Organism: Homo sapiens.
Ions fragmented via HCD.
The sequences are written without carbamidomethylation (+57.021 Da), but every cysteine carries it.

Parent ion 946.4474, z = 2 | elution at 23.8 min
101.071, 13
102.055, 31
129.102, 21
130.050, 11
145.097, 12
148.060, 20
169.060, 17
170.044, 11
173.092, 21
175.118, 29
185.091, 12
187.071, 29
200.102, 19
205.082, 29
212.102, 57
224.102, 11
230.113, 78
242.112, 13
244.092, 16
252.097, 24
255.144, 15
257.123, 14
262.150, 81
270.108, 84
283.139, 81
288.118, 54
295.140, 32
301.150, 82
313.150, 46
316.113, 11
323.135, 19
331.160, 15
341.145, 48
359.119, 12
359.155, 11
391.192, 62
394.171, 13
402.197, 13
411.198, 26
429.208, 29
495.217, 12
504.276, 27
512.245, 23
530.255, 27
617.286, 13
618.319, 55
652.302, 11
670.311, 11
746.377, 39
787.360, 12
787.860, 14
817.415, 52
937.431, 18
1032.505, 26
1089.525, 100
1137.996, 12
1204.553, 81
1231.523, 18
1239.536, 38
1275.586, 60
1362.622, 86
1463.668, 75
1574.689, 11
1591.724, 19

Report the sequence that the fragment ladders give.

In neutral form, the 2+ precursor at m/z 946.4474 has a mass of 1890.880 Da.

y ions, from the C-terminus, starting at water plus a proton (19.018):
y1 175.118: +156.100 = R
y2 262.150: +87.032 = S
y3 391.192: +129.042 = E
y4 504.276: +113.084 = L/I
y5 618.319: +114.043 = N
y6 746.377: +128.058 = Q
y7 817.415: +71.038 = A
y9 1032.505: +215.090 = a gap (could be N + T, or Q + S, in either order)
y10 1089.525: +57.020 = G
y11 1204.553: +115.028 = D
y12 1275.586: +71.033 = A
y13 1362.622: +87.036 = S
y14 1463.668: +101.046 = T
y15 1591.724: +128.056 = Q
From the final y ion to the whole peptide (MH+): 300.16 = residues left unassigned

b series (read from the N-terminus; start 1.007, a proton):
b ion 230.113: +229.106 = a gap (could be Q + T, in either order)
b ion 301.150: +71.037 = A
b ion 429.208: +128.058 = Q
b ion 530.255: +101.047 = T
b ion 617.286: +87.031 = S

These singly charged ions give only part of the sequence: {229.106}AQTSADG{215.090}AQNLESR. Read L as L or I.

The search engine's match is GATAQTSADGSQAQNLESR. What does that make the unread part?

The gap of 229.106 is GAT, calculated 229.106.
The gap of 215.090 is SQ, calculated 215.091.
Whole peptide: calculated 1890.867 Da, measured 1890.880.

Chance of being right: 90%
Peaks accounted for:
- a2, 101.071
- imm E, 102.055
- AT-CO internal, 145.097
- AT internal, 173.092
- y1, 175.118
- AD internal, 187.071
- AQ internal, 200.102
- b3-H2O, 212.102
- b3, 230.113
- ADG internal, 244.092
- y2, 262.150
- b4-H2O, 283.139
- b4, 301.150
- y3, 391.192
- TAQT internal, 402.197
- b5-H2O, 411.198
- b5, 429.208
- y4, 504.276
- b6-H2O, 512.245
- b6, 530.255
- b7, 617.286
- y5, 618.319
- b8-H2O, 670.311
- y6, 746.377
- y15-H2O++, 787.360
- y15-NH3++, 787.860
- y7, 817.415
- p-H2O++, 937.431
- y9, 1032.505
- y10, 1089.525
- y11, 1204.553
- y12, 1275.586
- y13, 1362.622
- y14, 1463.668
- y15-NH3, 1574.689
- y15, 1591.724